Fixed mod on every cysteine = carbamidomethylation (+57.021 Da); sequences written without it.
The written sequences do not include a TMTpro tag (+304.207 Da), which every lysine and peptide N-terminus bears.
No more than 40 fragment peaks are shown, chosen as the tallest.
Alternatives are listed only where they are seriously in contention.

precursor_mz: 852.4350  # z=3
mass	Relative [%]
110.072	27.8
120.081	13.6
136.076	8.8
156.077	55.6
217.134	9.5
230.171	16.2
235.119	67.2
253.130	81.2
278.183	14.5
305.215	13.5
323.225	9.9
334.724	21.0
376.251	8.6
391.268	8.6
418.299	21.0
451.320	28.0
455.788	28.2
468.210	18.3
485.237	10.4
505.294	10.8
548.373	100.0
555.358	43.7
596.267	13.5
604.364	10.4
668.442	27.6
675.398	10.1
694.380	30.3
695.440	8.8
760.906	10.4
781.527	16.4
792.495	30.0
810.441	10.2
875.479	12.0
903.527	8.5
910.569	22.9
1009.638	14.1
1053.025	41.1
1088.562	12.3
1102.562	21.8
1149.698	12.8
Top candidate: AEVAAEFLNDRVPNCNVVPH
Assignment confidence: 99%
Mods: only the fixed ones
Theoretical neutral mass: 2554.2923 Da
Mass error: -3.6 ppm
Intensity explained: 42%
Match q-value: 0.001
Specificity: one end was not made by the enzyme
Order not fixed by the main ion series: A5-E6, F7-R11, P13-N16
Interpreted peaks:
110.07  imm(H)
120.08  imm(F)
156.08  y1
235.12  y2-H2O
253.13  y2
305.22  cleaved tag
376.25  b1
505.29  b2
604.36  b3
675.40  b4
760.91  b11 2+
810.44  b12 2+
875.48  b6
1053.03  b16 2+
1102.56  b17 2+

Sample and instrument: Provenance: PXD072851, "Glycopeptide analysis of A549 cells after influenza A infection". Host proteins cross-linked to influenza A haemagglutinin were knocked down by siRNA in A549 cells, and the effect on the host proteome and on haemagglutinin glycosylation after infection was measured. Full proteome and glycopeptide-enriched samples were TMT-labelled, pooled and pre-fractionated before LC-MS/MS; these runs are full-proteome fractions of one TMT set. Recorded for this sample: organism: Homo sapiens; influenza A virus; strain: A549; material: cells; fraction: F14. Proteins were cut into peptides with trypsin. Fragmentation = HCD.